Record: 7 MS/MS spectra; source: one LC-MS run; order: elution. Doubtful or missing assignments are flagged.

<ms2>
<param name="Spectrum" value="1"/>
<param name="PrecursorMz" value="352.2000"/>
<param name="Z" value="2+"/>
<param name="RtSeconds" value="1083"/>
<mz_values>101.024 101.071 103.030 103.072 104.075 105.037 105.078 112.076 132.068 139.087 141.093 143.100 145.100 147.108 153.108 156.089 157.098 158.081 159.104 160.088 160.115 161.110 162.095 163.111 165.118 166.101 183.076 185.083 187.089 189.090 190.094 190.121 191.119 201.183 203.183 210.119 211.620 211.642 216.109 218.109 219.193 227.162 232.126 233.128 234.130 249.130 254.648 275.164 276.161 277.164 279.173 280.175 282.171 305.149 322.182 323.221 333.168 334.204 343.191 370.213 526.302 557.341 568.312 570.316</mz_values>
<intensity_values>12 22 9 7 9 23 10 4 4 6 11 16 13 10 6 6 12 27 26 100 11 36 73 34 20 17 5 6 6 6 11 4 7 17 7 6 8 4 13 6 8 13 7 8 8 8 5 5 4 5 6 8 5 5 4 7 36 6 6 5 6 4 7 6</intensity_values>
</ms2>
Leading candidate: not identified

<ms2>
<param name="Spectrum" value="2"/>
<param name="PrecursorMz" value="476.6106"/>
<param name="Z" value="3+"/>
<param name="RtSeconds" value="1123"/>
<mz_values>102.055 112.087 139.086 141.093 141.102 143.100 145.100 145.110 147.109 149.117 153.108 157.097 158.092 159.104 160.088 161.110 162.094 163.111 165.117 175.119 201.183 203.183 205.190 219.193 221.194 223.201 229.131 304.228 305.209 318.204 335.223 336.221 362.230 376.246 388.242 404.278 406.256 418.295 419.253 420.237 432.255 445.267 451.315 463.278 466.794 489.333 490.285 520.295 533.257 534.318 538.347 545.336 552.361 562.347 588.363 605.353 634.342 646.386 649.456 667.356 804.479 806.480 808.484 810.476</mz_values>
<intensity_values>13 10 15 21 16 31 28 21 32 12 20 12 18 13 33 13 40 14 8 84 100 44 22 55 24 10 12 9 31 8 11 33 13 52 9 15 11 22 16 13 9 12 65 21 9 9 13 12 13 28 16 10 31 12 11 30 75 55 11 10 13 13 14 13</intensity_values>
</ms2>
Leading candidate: [+304.2054]-ASGNLETK[+304.2054]
Conf.: fair, 80%
Other contenders: none of these, speculative, 20%
What each peak is: 451.315 y1 | 552.361 y2 | 376.246 b1 | 463.278 b2 | 520.295 b3 | 634.342 b4 | 445.267 b2-H2O | 102.055 Imm-E | 305.209 tag ion

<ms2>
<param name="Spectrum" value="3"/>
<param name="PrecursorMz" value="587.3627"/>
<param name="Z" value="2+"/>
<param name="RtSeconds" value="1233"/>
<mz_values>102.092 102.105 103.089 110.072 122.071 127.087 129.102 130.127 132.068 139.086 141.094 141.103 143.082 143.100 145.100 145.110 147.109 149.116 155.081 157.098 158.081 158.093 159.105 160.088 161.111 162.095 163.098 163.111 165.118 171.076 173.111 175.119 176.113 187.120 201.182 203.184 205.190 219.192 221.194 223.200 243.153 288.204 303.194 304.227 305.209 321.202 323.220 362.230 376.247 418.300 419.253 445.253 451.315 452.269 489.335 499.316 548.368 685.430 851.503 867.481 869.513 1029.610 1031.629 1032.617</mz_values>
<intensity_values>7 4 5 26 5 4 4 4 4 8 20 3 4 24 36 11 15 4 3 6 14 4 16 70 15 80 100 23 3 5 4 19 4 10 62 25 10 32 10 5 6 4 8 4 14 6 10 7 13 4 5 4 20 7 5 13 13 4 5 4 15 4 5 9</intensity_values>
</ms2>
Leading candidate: no reliable match

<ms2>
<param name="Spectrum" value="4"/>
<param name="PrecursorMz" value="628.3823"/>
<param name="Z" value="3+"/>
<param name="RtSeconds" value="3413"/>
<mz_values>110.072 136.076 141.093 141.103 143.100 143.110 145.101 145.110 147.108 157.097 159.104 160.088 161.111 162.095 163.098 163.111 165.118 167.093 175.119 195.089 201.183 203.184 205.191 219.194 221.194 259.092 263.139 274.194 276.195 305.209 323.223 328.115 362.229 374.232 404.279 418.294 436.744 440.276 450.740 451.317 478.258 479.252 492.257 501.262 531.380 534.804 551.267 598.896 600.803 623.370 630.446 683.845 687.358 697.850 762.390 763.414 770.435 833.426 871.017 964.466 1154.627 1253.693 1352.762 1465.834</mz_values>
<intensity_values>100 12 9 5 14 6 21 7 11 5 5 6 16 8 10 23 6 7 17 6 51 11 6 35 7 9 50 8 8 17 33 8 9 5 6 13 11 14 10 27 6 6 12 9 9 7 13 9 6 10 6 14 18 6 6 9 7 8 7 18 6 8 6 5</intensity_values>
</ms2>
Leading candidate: no peptide assigned

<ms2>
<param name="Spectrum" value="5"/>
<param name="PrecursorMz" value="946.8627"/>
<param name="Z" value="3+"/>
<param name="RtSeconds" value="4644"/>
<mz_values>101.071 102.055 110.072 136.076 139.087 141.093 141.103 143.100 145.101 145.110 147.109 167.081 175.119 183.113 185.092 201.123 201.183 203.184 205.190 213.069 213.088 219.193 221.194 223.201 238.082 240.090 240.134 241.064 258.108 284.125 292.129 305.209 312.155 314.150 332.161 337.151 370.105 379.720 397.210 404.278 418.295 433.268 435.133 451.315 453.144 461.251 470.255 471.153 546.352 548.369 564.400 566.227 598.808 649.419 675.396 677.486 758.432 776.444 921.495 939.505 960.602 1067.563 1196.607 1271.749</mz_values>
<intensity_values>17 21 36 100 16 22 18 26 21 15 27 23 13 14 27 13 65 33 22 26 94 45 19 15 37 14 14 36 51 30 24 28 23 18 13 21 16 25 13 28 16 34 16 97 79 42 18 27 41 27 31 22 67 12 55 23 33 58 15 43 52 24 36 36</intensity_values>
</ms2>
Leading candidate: unidentified

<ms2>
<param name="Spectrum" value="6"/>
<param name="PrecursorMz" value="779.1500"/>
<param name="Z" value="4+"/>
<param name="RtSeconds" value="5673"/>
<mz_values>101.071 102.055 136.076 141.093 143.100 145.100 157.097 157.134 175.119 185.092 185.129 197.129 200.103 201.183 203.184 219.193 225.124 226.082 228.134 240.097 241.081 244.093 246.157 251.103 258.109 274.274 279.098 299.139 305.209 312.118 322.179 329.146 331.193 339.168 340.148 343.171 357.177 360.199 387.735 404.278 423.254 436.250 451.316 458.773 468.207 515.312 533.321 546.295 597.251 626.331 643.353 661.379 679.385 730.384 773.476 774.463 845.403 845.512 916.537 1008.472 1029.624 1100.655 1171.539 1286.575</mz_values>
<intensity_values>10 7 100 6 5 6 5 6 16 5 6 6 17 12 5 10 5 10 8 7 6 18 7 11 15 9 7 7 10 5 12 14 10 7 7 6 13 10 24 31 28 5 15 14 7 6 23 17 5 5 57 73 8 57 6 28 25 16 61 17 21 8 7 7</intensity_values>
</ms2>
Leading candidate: [+304.2054]-VEQIAAIAQELNELDYYDSPSVNAR with an M+1 precursor
Conf.: good, 90%
Order not shown by the fragments: Q9-L14, S21-V22
What each peak is: 175.119 y1 | 246.157 y2 | 360.199 y3 | 546.295 y5 | 643.353 y6 | 322.179 y6²⁺ | 730.384 y7 | 845.403 y8 | 1008.472 y9 | 1171.539 y10 | 1286.575 y11 | 404.278 b1 | 533.321 b2 | 661.379 b3 | 774.463 b4 | 845.512 b5 | 916.537 b6 | 1029.624 b7 | 1100.655 b8 | 343.171 y3-NH3 | 626.331 y6-NH3 | 357.177 y7-NH3²⁺ | 515.312 b2-H2O | 157.097 internal SP-CO | 157.134 internal IA-CO | 185.092 internal SP | 185.129 internal IA | 200.103 internal AQ | 226.082 internal NE-H2O | 228.134 internal LN | 240.097 internal EQ-H2O | 244.093 internal NE | 251.103 internal DY-CO | 258.109 internal EQ | 279.098 internal DY | 329.146 internal AQE | 101.071 Imm-Q | 102.055 Imm-E | 136.076 Imm-Y

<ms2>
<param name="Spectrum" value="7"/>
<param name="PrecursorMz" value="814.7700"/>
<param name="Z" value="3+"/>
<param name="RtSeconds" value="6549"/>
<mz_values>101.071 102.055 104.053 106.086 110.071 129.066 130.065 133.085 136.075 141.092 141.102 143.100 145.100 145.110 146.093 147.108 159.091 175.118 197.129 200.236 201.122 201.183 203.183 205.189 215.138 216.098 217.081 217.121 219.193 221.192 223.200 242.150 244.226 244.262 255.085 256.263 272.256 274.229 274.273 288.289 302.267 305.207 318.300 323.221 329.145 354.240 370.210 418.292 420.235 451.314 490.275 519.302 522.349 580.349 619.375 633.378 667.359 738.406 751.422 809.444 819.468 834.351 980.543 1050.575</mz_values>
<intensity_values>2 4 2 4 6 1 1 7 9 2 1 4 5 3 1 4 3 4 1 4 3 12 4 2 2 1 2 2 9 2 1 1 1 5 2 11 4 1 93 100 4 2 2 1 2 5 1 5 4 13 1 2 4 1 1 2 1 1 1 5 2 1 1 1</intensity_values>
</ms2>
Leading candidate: not identified

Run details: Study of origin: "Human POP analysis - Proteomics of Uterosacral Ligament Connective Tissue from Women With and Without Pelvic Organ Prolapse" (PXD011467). Organism(s): Homo sapiens. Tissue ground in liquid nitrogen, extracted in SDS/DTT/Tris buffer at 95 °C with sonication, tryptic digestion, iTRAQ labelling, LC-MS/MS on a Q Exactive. Recorded for this sample: material: uterosacral ligament connective tissue. Protease used: trypsin. The experiment used Q Exactive as its mass spectrometer.